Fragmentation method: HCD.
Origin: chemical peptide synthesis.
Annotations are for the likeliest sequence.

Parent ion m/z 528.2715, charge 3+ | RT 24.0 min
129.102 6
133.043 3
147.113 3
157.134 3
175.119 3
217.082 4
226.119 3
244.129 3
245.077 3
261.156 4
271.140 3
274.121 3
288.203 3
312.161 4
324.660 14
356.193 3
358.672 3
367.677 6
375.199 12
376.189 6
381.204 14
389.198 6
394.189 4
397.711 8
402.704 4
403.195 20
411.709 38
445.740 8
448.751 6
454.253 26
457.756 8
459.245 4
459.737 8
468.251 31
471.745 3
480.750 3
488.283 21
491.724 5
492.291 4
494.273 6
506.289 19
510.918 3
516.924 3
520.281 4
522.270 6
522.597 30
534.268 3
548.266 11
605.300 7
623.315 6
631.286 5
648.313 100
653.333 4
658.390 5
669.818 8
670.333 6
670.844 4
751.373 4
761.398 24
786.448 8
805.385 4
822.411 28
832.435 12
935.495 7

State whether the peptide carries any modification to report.
Yes, it has carbamidomethylation on C9.

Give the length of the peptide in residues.
Number of residues: 13.

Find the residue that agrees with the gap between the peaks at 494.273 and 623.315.
The step is 129.042; glutamate (E) has residue mass 129.043 and matches it.

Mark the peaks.
y(5)	648.31
b(7)^2+	411.71
b(8)^2+	468.25
p-NH3^3+	522.60
b(7)	822.41
y(6)	761.40
y(4)	488.28
b(7)-NH3^2+	403.20
y(5)^2+	324.66
y(6)^2+	381.20
y(3)	375.20
y(7)	832.44
b(9)^2+	548.27
b(8)-NH3^2+	459.74
b(8)	935.50
b(5)-H2O	605.30
y(1)-H2O	129.10
b(6)-NH3^2+	367.68
b(5)	623.32
b(6)^2+	376.19
b(4)	494.27
p-H2O^3+	522.27
y(5)-NH3	631.29
b(7)-H2O^2+	402.70
b(6)	751.37
b(8)-H2O^2+	459.25
y(2)	261.16
b(5)^2+	312.16
b(7)-NH3	805.39
y(8)^2+	480.75
y(1)	147.11
b(2)	244.13
internal IC[+57.0215]	274.12
C(cam) immonium	133.04
b(2)-H2O	226.12

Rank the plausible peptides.
- DKHLEQAIC[+57.0215]INNK (prob. 0.99)

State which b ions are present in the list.
b2, b4, b5, b6, b7, b8 and b9.

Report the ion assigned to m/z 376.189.
The signal at m/z 376.189 is annotated b(6)^2+: the first 6 residues (DKHLEQ), charge 2+.

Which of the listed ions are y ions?
y1, y2, y3, y4, y5, y6, y7 and y8.

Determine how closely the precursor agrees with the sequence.
Referenced to the computed m/z of 528.2717, the error is -0.4 ppm.